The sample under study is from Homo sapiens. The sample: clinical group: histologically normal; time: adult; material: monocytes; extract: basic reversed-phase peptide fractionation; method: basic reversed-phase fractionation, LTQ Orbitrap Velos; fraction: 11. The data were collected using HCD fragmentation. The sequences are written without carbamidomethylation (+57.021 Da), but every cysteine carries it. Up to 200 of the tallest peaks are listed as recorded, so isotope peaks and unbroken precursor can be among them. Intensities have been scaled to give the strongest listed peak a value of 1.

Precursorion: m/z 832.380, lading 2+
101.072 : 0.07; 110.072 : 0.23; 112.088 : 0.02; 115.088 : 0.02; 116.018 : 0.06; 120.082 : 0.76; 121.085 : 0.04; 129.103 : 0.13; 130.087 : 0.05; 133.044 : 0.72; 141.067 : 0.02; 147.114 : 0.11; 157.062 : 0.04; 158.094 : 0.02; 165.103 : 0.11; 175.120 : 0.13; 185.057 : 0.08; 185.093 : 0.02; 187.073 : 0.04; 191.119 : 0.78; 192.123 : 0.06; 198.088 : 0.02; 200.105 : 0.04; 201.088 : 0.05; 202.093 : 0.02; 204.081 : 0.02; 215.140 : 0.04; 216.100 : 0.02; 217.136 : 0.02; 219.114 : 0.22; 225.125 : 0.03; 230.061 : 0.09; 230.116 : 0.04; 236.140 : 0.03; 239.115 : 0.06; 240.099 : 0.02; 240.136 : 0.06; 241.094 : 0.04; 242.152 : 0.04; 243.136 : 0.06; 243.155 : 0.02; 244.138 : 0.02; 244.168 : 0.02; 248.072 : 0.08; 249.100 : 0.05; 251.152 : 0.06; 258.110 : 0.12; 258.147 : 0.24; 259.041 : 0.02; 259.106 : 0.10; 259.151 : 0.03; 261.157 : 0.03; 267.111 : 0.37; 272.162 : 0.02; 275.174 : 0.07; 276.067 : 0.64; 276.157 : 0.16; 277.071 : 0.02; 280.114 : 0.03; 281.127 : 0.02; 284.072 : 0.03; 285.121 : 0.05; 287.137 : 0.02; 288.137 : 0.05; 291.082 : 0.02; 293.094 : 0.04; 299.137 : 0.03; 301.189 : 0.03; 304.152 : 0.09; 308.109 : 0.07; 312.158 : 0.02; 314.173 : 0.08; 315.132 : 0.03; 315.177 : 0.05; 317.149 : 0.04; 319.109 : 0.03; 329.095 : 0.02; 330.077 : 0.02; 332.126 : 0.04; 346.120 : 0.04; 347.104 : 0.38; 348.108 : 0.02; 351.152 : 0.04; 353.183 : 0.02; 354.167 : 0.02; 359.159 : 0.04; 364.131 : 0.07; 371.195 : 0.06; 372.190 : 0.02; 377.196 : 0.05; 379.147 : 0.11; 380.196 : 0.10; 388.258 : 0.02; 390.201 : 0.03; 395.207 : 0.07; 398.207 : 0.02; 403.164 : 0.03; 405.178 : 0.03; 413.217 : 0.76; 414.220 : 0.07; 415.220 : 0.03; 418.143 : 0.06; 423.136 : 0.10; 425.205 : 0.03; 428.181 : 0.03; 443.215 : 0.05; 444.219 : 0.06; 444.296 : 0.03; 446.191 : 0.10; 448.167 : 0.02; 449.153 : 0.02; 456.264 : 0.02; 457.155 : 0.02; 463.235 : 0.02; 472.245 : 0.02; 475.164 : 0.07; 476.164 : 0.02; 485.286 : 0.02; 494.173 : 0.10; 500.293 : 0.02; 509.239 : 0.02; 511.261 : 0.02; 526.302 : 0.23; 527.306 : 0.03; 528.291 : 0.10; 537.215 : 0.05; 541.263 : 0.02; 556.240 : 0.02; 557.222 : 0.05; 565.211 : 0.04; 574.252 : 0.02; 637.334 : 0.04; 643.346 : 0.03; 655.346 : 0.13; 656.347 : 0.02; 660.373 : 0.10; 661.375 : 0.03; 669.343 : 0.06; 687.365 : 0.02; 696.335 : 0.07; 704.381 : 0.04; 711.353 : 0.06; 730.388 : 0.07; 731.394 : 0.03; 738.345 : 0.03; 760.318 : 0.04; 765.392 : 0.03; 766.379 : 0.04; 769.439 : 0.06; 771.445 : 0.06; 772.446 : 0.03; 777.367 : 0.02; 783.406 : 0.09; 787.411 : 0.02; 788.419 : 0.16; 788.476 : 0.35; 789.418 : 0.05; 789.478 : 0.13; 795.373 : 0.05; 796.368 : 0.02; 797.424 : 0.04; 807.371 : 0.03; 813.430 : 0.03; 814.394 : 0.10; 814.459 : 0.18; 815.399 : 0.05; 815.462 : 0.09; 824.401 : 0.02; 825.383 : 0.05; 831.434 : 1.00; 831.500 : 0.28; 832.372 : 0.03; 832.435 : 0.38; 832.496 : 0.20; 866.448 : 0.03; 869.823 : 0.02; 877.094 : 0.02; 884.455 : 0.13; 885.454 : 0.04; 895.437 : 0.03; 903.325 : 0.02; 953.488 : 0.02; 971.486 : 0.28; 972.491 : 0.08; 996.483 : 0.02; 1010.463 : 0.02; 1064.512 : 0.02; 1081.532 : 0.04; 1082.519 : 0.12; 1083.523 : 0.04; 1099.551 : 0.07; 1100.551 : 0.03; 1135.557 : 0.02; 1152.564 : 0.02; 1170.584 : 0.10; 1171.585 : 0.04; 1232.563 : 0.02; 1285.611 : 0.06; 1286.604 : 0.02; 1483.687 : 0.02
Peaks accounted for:
ion	m/z
y1	147.114
y2	276.157
y3	413.217
y4	526.302
y5	655.346
y6	783.406
y7	884.455
y8	971.486
y9	1099.551
y10	1170.584
y11	1285.611
b2	219.114
b3	379.147
b4	494.173
b5	565.211
y1-H2O	129.103
y1-NH3	130.087
y2-H2O	258.147
y3-H2O	395.207
y5-H2O	637.334
y6-H2O	765.392
y6-NH3	766.379
y7-H2O	866.448
y9-H2O	1081.532
y9-NH3	1082.519
y10-H2O	1152.564
a2	191.119
a3	351.152
a5	537.215
int(DA)	187.073
int(QS-H2O)	198.088
int(AQ)	200.105
int(EI-CO)	215.140
int(QS)	216.100
int(EI-H2O)	225.125
int(TQ)	230.116
int(HE-CO)	239.115
int(QE-H2O)	240.099
int(EI)	243.136
int(CD-CO)	248.072
int(HE-H2O)	249.100
int(IH)	251.152
int(QE)	258.110
int(HE)	267.111
int(CD)	276.067
int(FC-CO)	280.114
int(AQS)	287.137
int(QST-H2O)	299.137
int(FC)	308.109
int(DAQ)	315.132
int(QST)	317.149
int(CDA)	347.104
int(QEI-H2O)	353.183
int(TQE)	359.159
int(QEI)	371.195
int(EIH)	380.196
int(FCD)	423.136
int(STQE)	446.191
int(TQEI)	472.245
int(CDAQ)	475.164
int(EIHE)	509.239
immonium Q	101.072
immonium H	110.072
immonium F	120.082
immonium C(cam)	133.044
immonium F isotope	121.085
a2 isotope	192.123
int(EI) isotope	244.138
y2-H2O isotope	259.151
int(CD) isotope	277.071
int(CDA) isotope	348.108
y3 isotope	414.220
y3 2nd isotope	415.220
int(CDAQ) isotope	476.164
y4 isotope	527.306
y5 isotope	656.347
y7 isotope	885.454
y8 isotope	972.491
y9-NH3 isotope	1083.523
y9 isotope	1100.551
y10 isotope	1171.585
y11 isotope	1286.604
Top hit: AFCDAQSTQEIHEK
Assignment confidence: very likely
Modifications: only the fixed ones
Elemental formula: C69H106N20O26S
Bond coverage: 12 of 13
Stretches of unproven order: A1-F2